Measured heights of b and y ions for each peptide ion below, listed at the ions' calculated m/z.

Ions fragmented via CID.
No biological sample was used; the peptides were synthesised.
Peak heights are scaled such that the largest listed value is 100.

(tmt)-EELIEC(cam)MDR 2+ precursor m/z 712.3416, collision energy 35
1249.564   100 b8
843.466   93 b5
601.339   80 b3
581.217   69 y4
488.255   61 b2
936.428   45 y7
1065.470   35 y8
359.213   27 b1
823.344   25 y6
1003.497   25 b6
714.424   15 b4
1134.537   11 b7
421.186   4 y3
290.146   2 y2
533.239   1 y8++

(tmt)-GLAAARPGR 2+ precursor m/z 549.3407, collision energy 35
471.313   100 b3
385.248   4 b6++
329.193   2 y3
462.285   2 b8++
542.350   2 b4
769.488   2 b6
400.276   1 b2
613.387   1 b5
627.369   1 y6
698.406   1 y7
923.562   1 b8

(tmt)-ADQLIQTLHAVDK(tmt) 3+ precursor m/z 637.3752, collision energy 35
661.408   100 y4
590.371   67 y3
491.303   66 y2
625.359   54 b9++
798.467   48 y5
376.276   41 y1
660.877   33 b10++
770.461   32 b5
399.737   27 y5++
657.377   27 b4
710.411   26 b11++
767.925   24 b12++
1112.651   24 b8
416.234   11 b2
898.520   11 b6
999.567   11 b7
544.293   8 b3
627.374   6 y9++
747.946   6 y11++
911.551   6 y6
456.279   4 y6++
506.803   4 y7++
570.832   3 y8++
1012.599   3 y7
805.459   2 y12++
301.207   1 b1

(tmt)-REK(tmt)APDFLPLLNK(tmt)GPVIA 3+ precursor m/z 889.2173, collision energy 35
578.348   100 b6++
708.424   41 b8++
813.540   40 y6
756.951   27 b9++
870.035   23 b11++
927.582   22 y7
1250.803   21 y10
651.882   20 b7++
1105.685   20 b13++
1510.956   15 y12
872.572   12 b3
577.379   11 y9++
862.021   10 y14++
1134.196   10 b14++
1040.667   9 y8
1415.841   9 b8
927.056   7 b12++
1155.689   7 b6
625.905   6 y10++
1076.169   6 y16++
943.609   5 b4
1153.751   4 y9
456.282   3 y5
472.308   3 b4++
515.314   3 b2
520.834   3 b5++
1140.690   3 y17++
1182.722   3 b15++
1363.887   3 y11
1512.894   3 b9
386.271   2 b1
436.790   2 b3++
682.447   2 y11++
302.207   1 y3
399.260   1 y4
464.295   1 y7++
897.540   1 y15++
1302.757   1 b7

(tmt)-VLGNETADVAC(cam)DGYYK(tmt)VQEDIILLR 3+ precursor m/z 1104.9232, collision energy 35
920.033   100 y13++
1343.657   44 b20++
1142.614   39 y17++
1474.704   37 b12
1492.766   29 y24++
1029.541   27 b8
627.455   23 y5
1436.223   19 y23++
1456.741   15 b22++
1286.144   11 b19++
742.430   10 b5
1157.593   10 b17++
1569.825   10 b24++
1199.647   8 b10
999.583   7 y8
1128.610   7 b9
977.546   6 y14++
1057.561   6 y15++
809.990   5 y11++
914.514   5 b7
1235.646   5 y19++
1400.199   5 b21++
1407.713   5 y22++
1513.283   5 b23++
1108.059   4 b16++
1221.622   4 b18++
1350.691   4 y21++
1455.910   4 y10
1839.058   4 y13
442.323   3 b2
613.387   3 b4
728.458   3 y10++
843.477   3 b6
871.525   3 y7
1093.080   3 y16++
1618.973   3 y11
329.239   2 b1
499.344   2 b3
514.371   2 y4
891.522   2 y12++
1098.652   2 y9
1359.678   2 b11
1531.726   2 b13
1694.789   2 b14
401.287   1 y3
1857.853   1 b15

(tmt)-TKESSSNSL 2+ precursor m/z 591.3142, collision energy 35
525.767   100 b8++
459.313   55 b2
482.251   48 b7++
507.241   48 y5
762.419   30 b5
849.452   28 b6
675.387   26 b4
723.316   25 y7
963.494   22 b7
219.134   10 y2
420.209   10 y4
333.177   7 y3
851.411   6 y8
425.229   3 b6++
381.713   1 b5++

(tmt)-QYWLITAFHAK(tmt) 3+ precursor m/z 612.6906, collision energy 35
584.372   100 y3
447.313   67 y2
376.276   52 y1
508.808   35 y7++
731.440   31 y4
695.379   29 b9++
820.456   28 b4
292.690   21 y3++
730.898   19 b10++
1252.693   17 b8
707.371   14 b3
933.540   14 b5
521.292   11 b2
366.224   10 y4++
802.477   10 y5
452.266   9 y6++
903.525   9 y6
739.922   8 y10++
1105.624   8 b7
658.390   7 y9++
1034.587   6 b6
358.229   5 b1
401.742   5 y5++
1016.609   5 y7
565.350   4 y8++

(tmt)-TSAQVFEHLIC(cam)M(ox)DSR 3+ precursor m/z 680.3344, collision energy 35
565.296   100 b8++
889.426   98 b13++
621.838   82 b9++
797.328   41 y6
992.525   41 b7
262.151   35 y2
662.295   35 y10++
716.414   31 b5
910.412   31 y7
617.346   27 b4
524.213   16 y4
863.482   14 b6
489.287   12 b3
854.893   10 y14++
831.913   8 b12++
1047.471   8 y8
377.178   6 y3
588.760   6 y9++
758.395   6 b11++
775.858   6 y12++
932.942   6 b14++
1129.584   6 b8
331.218   2 b1
418.250   2 b2
455.710   2 y7++
711.829   2 y11++
811.377   2 y13++
1176.514   2 y9
1242.668   2 b9
1323.582   2 y10
1355.752   2 b10

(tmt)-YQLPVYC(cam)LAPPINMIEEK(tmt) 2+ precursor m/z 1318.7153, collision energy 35
1299.718   100 y9
1337.713   52 b9
634.376   33 b3
1266.675   30 b8
521.292   22 b2
1370.755   20 y10
1153.591   19 b7
993.561   17 b6
830.497   14 b5
1643.870   11 y12
1202.665   9 y8
1806.933   9 y13
992.528   8 y6
1483.839   7 y11
1644.902   7 b12
393.234   4 b1
505.318   4 y2
747.445   4 y4
731.429   3 b4
878.485   3 y5
1105.612   2 y7
376.276   1 y1
1889.985   1 b14

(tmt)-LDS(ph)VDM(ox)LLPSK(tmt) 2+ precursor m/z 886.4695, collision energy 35
560.361   100 y3
1212.578   60 b8
839.375   57 b5
786.529   36 y5
933.564   32 y6
673.445   29 y4
458.281   27 b2
376.276   22 y1
1099.494   13 b7
1314.658   13 y9
1147.659   12 y8
657.833   11 y9++
343.254   9 b1
1048.591   8 y7
463.308   7 y2
986.410   6 b6
574.333   5 y8++
625.280   5 b3
724.348   4 b4
1396.663   4 b10
524.799   3 y7++
1429.685   3 y10
715.346   2 y10++

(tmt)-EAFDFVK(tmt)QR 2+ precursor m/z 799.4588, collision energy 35
906.572   100 y5
692.345   97 b4
620.356   31 y8++
1239.705   19 y8
453.790   18 y5++
359.213   16 b1
712.403   16 b8++
1021.599   13 y6
430.250   12 b2
1423.799   12 b8
1168.668   11 y7
660.435   9 y3
577.318   8 b3
759.504   7 y4
839.414   7 b5
938.482   7 b6
648.374   6 b7++
1295.740   3 b7
303.178   1 y2
511.303   1 y6++
584.837   1 y7++

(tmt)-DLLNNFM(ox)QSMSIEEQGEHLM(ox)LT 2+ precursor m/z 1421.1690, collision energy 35
1305.098   100 b20++
1361.640   100 b21++
1175.038   80 b18++
1231.580   80 b19++
946.520   53 b6
1202.536   40 y10
1315.620   40 y11
1768.845   33 b13
685.408   27 b4
799.451   27 b5
1639.802   27 b12
1897.887   27 b14
571.365   20 b3
816.392   20 y7
1073.493   20 y9
1439.686   20 b10
1526.718   20 b11
458.281   13 b2
630.328   13 y5
1078.969   13 y18++
1093.555   13 b7
1221.614   13 b8
1308.646   13 b9
1402.652   13 y12
1620.724   13 y14
1895.818   13 y16

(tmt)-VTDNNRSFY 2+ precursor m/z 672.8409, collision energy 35
545.313   100 b3
800.369   87 y6
465.254   27 b6++
582.304   27 b8++
1016.532   26 b7
329.239   19 b1
508.770   12 b7++
430.286   8 b2
773.399   6 b5
915.396   5 y7
686.326   3 y5
572.283   1 y4

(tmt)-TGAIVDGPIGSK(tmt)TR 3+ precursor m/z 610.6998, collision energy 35
522.822   100 y8++
786.456   56 b6
572.361   7 b4
671.429   4 b5
750.441   4 y13++
843.477   4 b7
459.276   3 b3
777.478   3 y5
828.490   3 b13++
494.311   2 y7++
580.335   2 y9++
686.411   2 y11++
890.562   2 y6
1044.636   2 y8
331.218   1 b1
389.243   1 y5++
629.869   1 y10++